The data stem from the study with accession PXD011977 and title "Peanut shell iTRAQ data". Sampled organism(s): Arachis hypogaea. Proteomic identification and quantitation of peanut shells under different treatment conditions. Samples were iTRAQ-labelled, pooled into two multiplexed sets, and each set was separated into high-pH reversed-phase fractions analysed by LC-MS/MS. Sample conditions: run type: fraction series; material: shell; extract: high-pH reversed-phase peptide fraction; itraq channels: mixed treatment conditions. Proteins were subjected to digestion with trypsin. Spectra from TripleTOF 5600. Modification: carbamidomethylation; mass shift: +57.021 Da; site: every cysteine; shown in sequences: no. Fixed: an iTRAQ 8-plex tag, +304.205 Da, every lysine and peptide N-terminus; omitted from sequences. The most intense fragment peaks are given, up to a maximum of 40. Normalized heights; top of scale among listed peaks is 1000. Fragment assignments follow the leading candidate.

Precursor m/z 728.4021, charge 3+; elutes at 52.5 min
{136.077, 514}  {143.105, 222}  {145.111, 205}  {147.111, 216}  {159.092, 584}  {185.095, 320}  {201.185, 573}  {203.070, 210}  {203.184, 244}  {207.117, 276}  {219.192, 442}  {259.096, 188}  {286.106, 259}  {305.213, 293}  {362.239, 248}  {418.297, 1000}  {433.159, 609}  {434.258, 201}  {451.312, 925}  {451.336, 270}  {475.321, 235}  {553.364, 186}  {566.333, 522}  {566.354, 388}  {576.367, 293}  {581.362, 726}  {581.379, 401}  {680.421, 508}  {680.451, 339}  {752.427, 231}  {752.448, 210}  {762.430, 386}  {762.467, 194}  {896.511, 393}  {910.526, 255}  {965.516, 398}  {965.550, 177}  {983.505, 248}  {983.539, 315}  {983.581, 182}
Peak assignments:
* 451.312 = y1 +K
* 566.354 = y2 +D
* 752.427 = y3 +W
* 418.297 = b1 +L
* 581.362 = b2 +Y
* 680.421 = b3 +V
* 896.511 = b5 +TN[Deamidated]
* 983.539 = b6 +S
* 965.516 = b6-H2O
* 553.364 = a2
* 136.077 = Y immonium
* 159.092 = W immonium
* 305.213 = intact tag
Leading candidate: LYVTN[Deamidated]SLFSTWDK
Certainty: very strong, 98%
Close rivals: -
Modifications: deamidation on N5
Elemental formula: C88[13C]14H155N21[15N]2O29
Calculated monoisotopic mass: 2182.1771 Da
Explained intensity: 45%
Bond coverage: 8 of 12
Neutral mass: 2182.184 Da
Residues whose order the peaks leave open: T4-N5, L7-T10